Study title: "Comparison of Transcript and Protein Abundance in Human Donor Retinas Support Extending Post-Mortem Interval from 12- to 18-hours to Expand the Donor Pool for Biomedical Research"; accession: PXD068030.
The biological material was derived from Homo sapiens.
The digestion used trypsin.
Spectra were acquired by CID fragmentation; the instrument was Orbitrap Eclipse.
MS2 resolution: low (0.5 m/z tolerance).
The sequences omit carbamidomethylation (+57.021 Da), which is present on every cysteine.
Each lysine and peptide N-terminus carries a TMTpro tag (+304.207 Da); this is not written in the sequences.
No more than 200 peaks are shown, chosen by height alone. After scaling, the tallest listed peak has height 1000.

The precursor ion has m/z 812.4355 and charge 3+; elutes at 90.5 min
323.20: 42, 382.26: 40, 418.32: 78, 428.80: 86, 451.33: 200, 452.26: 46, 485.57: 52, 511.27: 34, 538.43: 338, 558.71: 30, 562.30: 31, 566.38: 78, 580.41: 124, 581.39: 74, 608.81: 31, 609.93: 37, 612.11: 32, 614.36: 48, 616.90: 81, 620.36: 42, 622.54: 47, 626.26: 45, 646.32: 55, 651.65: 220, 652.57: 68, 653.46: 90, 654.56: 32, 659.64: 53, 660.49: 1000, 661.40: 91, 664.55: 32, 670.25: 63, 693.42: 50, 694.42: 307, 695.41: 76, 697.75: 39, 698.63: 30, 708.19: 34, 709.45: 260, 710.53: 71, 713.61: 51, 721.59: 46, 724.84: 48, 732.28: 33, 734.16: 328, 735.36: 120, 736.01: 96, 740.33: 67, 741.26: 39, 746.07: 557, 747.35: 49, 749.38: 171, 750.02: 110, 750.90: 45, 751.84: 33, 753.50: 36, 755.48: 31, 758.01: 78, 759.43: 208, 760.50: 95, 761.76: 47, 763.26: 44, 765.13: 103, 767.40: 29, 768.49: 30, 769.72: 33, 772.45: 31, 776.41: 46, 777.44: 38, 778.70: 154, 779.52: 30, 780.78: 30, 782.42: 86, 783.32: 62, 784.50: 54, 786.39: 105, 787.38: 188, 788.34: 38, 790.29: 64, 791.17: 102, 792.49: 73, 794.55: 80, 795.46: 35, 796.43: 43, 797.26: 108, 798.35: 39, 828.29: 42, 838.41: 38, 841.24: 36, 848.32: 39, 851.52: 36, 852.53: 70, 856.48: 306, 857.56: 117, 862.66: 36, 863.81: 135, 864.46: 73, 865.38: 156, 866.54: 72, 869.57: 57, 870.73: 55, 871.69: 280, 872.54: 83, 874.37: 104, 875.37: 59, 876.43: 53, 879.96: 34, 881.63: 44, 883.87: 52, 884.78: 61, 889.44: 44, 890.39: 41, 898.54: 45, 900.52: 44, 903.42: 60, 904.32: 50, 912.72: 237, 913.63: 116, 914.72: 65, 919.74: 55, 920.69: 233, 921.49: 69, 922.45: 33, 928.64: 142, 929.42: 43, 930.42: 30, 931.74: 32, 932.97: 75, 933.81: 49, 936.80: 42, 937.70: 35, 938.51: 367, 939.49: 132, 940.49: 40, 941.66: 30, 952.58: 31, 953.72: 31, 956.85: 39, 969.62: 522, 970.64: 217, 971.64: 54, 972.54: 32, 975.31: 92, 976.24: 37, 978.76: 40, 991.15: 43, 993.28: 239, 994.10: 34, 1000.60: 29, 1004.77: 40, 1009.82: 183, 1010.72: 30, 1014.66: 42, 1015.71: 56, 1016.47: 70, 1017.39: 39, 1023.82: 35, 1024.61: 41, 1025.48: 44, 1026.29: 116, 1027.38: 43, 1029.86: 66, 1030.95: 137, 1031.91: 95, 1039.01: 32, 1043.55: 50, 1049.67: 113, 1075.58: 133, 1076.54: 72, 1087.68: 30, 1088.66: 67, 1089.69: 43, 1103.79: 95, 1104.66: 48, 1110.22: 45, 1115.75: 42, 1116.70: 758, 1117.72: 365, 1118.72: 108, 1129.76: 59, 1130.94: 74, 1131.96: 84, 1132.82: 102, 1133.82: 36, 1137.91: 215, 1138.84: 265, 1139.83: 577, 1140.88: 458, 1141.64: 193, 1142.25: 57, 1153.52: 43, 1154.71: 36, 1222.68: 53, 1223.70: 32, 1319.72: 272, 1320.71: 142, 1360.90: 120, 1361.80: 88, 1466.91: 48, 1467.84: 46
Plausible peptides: {"IYQFLFPFHEDNEK": 0.99}
Mods: only the fixed ones
Elemental formula: C104[13C]14H169N21[15N]4O30
Matched intensity: 38%
Bond coverage: 11 of 13
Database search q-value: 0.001
Organism: Homo sapiens
Observed mass: 2434.285 Da
Stretches of unproven order: Y2-Q3, E10-D11
Identified fragments:
y1	451.33
y2	580.41
y3	694.42
y5	938.51
y6	1075.58
y6 2+	538.43
y7	1222.68
y8	1319.72
y8 2+	660.49
y9 2+	734.16
y13 2+	1009.82
b1	418.32
b3	709.45
b4	856.48
b5	969.62
b6	1116.70
b8	1360.90
b9 2+	749.38
b11 2+	871.69
b12 2+	928.64
b13 2+	993.28
y1 isotope	452.26
y3 isotope	695.41
b3 isotope	710.53
b4 isotope	857.56
y5 isotope	939.49
b5 isotope	970.64
y6 isotope	1076.54
b6 isotope	1117.72
y7 isotope	1223.70
y8 isotope	1320.71
b8 isotope	1361.80